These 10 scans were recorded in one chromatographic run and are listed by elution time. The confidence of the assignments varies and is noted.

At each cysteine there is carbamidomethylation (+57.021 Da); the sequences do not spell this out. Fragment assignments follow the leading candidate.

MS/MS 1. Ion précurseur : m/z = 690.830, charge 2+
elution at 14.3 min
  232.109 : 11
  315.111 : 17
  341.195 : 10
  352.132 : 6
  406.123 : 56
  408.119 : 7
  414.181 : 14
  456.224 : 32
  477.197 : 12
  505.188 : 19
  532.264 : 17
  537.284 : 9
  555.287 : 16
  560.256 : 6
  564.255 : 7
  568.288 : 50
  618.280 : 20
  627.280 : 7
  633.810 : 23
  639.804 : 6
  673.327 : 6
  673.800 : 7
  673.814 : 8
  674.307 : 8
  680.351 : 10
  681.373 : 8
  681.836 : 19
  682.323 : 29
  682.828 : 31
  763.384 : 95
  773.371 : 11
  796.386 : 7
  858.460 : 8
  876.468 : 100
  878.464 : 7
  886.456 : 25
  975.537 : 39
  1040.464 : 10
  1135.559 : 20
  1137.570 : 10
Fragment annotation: {"y3": 341.195, "b3": 406.123, "y4": 456.224, "a4": 477.197, "b4": 505.188, "y5-H2O": 537.284, "y5": 555.287, "y10(2+)": 568.288, "b5": 618.280, "y11(2+)": 633.810, "p-H2O(2+)": 681.836, "p-NH3(2+)": 682.323, "p-NH3(2+) M+1": 682.828, "y7": 763.384, "y8-H2O": 858.460, "y8": 876.468, "y9": 975.537, "b9": 1040.464, "y10": 1135.559}
Possible sequences:
- NMCVIAHVDHGK	near certain
Elemental formula: C57H93N19O17S2; Bond coverage: 8 of 11; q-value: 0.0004; Precursor neutral mass: 1379.645 Da

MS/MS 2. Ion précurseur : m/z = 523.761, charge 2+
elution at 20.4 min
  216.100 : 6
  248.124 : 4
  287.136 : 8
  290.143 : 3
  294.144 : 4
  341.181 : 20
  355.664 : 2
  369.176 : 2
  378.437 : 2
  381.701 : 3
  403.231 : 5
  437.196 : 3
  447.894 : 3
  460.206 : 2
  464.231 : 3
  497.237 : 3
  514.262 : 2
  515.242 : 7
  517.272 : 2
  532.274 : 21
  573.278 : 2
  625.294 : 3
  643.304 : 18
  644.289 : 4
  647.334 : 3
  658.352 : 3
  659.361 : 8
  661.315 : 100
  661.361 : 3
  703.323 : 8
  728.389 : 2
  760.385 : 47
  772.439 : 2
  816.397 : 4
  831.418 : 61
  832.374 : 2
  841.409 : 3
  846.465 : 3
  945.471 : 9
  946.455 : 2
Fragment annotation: {"b2": 216.100, "b3": 287.136, "y2": 290.143, "b4-NH3": 369.176, "y3": 403.231, "y8-H2O(2+)": 464.231, "b5-H2O": 497.237, "y4-H2O": 514.262, "b5": 515.242, "y4": 532.274, "y5-H2O": 643.304, "b6": 644.289, "y5": 661.315, "y6": 760.385, "y7": 831.418, "y8": 945.471}
Possible sequences:
- TNAVEEIDR	near certain
Elemental formula: C42H71N13O18; Bond coverage: 7 of 8; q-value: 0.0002; Precursor neutral mass: 1045.507 Da

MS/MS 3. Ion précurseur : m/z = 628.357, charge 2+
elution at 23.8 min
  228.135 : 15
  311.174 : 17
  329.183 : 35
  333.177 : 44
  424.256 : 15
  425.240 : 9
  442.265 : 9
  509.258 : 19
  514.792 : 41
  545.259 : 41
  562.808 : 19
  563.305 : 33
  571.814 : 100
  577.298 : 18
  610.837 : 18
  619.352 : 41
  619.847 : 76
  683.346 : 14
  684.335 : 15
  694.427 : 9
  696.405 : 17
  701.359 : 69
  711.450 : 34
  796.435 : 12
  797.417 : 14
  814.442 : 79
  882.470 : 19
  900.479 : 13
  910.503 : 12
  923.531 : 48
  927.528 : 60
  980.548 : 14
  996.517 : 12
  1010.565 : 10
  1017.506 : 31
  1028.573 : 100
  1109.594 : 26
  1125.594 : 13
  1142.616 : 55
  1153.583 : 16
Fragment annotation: {"b2": 228.135, "b3-H2O": 311.174, "b3": 329.183, "y3": 333.177, "b4-H2O": 424.256, "b4-NH3": 425.240, "b4": 442.265, "y9(2+)": 514.792, "y5": 545.259, "y10-H2O(2+)": 562.808, "y10-NH3(2+)": 563.305, "y10(2+)": 571.814, "p-H2O(2+)": 619.352, "p-NH3(2+)": 619.847, "y6-H2O": 683.346, "y6-NH3": 684.335, "b6-NH3": 694.427, "y6": 701.359, "b6": 711.450, "y7-H2O": 796.435, "y7-NH3": 797.417, "y7": 814.442, "y8-NH3": 910.503, "b8": 923.531, "y8": 927.528, "b9": 980.548, "y9-H2O": 1010.565, "y9": 1028.573, "b10": 1109.594, "y10-NH3": 1125.594, "y10": 1142.616}
Possible sequences:
- INTLIRPDGEK	near certain
Elemental formula: C54H94N16O18; Bond coverage: 9 of 10; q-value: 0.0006; Precursor neutral mass: 1254.699 Da

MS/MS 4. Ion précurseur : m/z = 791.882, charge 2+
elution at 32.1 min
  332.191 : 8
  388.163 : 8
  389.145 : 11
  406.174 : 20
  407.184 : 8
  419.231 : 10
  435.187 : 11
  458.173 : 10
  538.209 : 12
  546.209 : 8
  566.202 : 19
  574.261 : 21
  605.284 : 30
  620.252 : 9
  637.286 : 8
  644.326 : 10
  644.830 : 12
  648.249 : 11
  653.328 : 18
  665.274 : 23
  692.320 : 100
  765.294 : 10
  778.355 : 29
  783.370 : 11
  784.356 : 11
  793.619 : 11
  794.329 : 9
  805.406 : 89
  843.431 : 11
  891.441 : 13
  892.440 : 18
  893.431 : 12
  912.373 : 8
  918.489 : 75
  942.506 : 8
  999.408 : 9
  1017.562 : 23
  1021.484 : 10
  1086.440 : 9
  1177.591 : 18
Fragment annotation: {"y4": 332.191, "b3-H2O": 388.163, "b3-NH3": 389.145, "b3": 406.174, "y5": 419.231, "a4": 538.209, "b4": 566.202, "y7": 605.284, "y13-H2O(2+)": 644.326, "y13-H2O(2+) M+1": 644.830, "b5-NH3": 648.249, "y13(2+)": 653.328, "b5": 665.274, "y8": 692.320, "b6": 778.355, "p-NH3(2+)": 783.370, "y9": 805.406, "b7": 891.441, "y10": 918.489, "y11": 1017.562, "y12": 1177.591}
Possible sequences:
- YNQCVIISGESGAGK	near certain
Elemental formula: C66H107N19O24S; Bond coverage: 9 of 14; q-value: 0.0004; Precursor neutral mass: 1581.749 Da

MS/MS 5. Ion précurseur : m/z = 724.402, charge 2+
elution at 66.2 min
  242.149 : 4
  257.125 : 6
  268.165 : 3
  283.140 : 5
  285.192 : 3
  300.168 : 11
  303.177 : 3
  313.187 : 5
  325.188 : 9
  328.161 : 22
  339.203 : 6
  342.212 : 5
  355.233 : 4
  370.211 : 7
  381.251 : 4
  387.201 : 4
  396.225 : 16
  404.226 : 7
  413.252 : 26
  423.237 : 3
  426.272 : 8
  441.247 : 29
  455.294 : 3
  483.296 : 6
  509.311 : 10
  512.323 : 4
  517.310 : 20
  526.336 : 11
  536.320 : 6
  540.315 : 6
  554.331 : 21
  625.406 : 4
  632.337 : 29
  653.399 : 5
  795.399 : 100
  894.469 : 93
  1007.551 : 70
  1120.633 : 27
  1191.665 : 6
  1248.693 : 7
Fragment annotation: {"internal GAL": 242.149, "b4": 257.125, "a5": 300.168, "y2": 303.177, "internal AGAL": 313.187, "b5": 328.161, "internal GALL": 355.233, "y3-NH3": 387.201, "y3": 404.226, "a6": 413.252, "b6-H2O": 423.237, "b6": 441.247, "y4": 517.310, "a7": 526.336, "b7-H2O": 536.320, "b7": 554.331, "a8": 625.406, "y5": 632.337, "b8": 653.399, "y6": 795.399, "y7": 894.469, "y8": 1007.551, "y9": 1120.633, "y10": 1191.665, "y11": 1248.693}
Possible sequences:
- GAAGALLVYDITQR	near certain
Elemental formula: C64H106N18O20; Bond coverage: 10 of 13; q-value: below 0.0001; Precursor neutral mass: 1446.789 Da

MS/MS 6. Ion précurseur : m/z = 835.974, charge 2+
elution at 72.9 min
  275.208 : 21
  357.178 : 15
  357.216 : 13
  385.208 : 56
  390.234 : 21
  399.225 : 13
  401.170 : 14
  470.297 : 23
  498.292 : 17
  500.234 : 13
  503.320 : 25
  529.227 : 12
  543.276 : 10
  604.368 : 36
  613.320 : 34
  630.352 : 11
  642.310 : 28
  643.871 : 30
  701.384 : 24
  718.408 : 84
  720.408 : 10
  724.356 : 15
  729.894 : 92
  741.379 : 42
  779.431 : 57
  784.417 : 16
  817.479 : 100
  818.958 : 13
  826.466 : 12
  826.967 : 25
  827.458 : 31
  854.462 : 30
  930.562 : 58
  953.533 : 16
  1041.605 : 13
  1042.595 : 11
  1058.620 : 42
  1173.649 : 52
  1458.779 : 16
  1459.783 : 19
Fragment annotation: {"y2": 275.208, "internal LDQ": 357.178, "a4": 357.216, "b4": 385.208, "y3": 390.234, "internal GDLD": 401.170, "a5": 470.297, "b5": 498.292, "y4": 503.320, "y5": 604.368, "b6": 613.320, "y11(2+)": 643.871, "y12(2+)": 701.384, "y6": 718.408, "b7-NH3": 724.356, "y13(2+)": 729.894, "b7": 741.379, "y14(2+)": 779.431, "y7": 817.479, "a8": 826.466, "p-H2O(2+)": 826.967, "p-NH3(2+)": 827.458, "b8": 854.462, "y8": 930.562, "b9": 953.533, "y9": 1058.620, "y10": 1173.649, "y13": 1458.779, "y13 M+1": 1459.783}
Possible sequences:
- LVGDLDQIVNTLDKK	near certain
Elemental formula: C73H127N19O25; Bond coverage: 13 of 14; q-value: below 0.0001; Precursor neutral mass: 1669.933 Da

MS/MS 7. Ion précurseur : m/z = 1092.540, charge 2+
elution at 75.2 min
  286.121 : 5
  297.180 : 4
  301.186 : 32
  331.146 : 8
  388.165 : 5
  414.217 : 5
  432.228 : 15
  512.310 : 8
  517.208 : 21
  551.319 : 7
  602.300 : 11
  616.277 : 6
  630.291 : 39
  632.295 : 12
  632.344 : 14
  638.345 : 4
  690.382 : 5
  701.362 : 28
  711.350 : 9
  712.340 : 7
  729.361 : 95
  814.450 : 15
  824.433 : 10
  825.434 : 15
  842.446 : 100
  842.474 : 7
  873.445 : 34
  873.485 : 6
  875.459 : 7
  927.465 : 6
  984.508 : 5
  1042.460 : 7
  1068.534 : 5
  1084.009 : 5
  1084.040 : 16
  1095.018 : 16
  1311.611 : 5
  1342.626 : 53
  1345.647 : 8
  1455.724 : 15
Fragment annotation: {"internal MPG": 286.121, "y3": 301.186, "b3": 331.146, "b4": 388.165, "y4-H2O": 414.217, "y4": 432.228, "b5": 517.208, "a6": 602.300, "b6": 630.291, "y6": 632.344, "y7-H2O": 701.362, "b7-H2O": 711.350, "b7": 729.361, "a8": 814.450, "b8-H2O": 824.433, "y16-H2O(2+)": 825.434, "b8": 842.446, "y9": 873.445, "y18(2+)": 927.465, "b10": 1068.534, "p-NH3(2+)": 1084.009, "b12": 1311.611, "y13": 1342.626, "y14": 1455.724}
Possible sequences:
- CGIGELVLPENEPGSSIMPGK	near certain
Elemental formula: C93H154N24O32S2; Bond coverage: 11 of 20; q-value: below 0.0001; Precursor neutral mass: 2183.065 Da

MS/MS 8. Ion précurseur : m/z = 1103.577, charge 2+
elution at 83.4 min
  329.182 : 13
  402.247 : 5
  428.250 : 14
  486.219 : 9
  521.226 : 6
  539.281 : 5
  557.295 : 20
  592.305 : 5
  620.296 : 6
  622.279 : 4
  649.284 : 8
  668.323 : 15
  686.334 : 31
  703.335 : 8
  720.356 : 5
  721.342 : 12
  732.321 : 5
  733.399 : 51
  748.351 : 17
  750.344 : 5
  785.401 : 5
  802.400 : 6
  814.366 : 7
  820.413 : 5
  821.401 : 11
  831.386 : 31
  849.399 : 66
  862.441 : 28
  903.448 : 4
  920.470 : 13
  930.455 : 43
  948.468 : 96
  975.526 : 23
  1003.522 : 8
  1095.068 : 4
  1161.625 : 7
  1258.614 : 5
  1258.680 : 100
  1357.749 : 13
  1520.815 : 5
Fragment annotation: {"b3": 329.182, "y4": 402.247, "b4": 428.250, "internal QVEE": 486.219, "internal VEEY": 521.226, "b5-H2O": 539.281, "b5": 557.295, "b6-H2O": 668.323, "b6": 686.334, "y7": 733.399, "a7": 821.401, "b7-H2O": 831.386, "b7": 849.399, "y8": 862.441, "a8": 920.470, "b8-H2O": 930.455, "b8": 948.468, "y9": 975.526, "y18(2+)": 1003.522, "p-NH3(2+)": 1095.068, "y11": 1161.625, "y12": 1258.680, "y13": 1357.749, "y14": 1520.815}
Possible sequences:
- TVQVEEYVPSVIEPSFGIGR	near certain
Elemental formula: C100H156N24O32; Bond coverage: 12 of 19; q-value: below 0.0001; Precursor neutral mass: 2205.139 Da

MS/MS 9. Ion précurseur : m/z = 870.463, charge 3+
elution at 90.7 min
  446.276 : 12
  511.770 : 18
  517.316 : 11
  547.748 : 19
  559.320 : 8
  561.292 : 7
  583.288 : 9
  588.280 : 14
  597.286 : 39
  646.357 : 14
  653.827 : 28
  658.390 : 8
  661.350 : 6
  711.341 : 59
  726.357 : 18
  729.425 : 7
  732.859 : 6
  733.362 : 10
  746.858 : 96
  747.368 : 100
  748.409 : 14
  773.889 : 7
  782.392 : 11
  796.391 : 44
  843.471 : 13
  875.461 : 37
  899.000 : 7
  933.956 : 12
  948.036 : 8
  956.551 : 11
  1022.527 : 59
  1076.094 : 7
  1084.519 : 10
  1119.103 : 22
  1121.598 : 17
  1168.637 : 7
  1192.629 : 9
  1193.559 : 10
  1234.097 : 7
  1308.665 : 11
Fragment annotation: {"y5": 559.320, "b10(2+)": 561.292, "y6": 658.390, "b12(2+)": 661.350, "b6": 726.357, "y7": 729.425, "y8": 843.471, "y9": 956.551}
Possible sequences:
- EHQFAIPAINVTSSSAINAVLEAAR	very likely
Elemental formula: C114H185N33O37; Bond coverage: 8 of 24; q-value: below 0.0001; Precursor neutral mass: 2608.367 Da

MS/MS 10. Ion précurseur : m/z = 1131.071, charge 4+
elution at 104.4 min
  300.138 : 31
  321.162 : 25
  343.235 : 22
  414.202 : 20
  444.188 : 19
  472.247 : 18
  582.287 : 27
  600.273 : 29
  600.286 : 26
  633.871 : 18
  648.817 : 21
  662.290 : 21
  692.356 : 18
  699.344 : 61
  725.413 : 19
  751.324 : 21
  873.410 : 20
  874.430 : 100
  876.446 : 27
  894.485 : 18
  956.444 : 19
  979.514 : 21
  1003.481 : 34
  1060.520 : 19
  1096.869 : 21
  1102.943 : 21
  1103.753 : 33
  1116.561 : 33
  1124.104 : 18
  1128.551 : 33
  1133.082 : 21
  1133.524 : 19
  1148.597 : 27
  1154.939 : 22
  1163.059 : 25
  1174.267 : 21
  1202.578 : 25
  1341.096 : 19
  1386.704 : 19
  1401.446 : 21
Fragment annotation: {"y3": 343.235, "b4": 414.202, "b5": 600.273, "b6": 699.344, "y7": 874.430, "y8": 1003.481, "b9": 1060.520, "y9": 1116.561}
Possible sequences:
- EGINWVFVDFGMDLQACLDLIEKPMGILSILEEECIVPK	toss-up
Precursor neutral mass: 4520.255 Da

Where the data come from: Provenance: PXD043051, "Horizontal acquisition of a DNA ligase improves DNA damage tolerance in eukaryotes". The sample is from Adineta vaga. Sample details: material: whole animal soluble protein extract. The protease here was trypsin. Acquisition instrument: timsTOF Pro.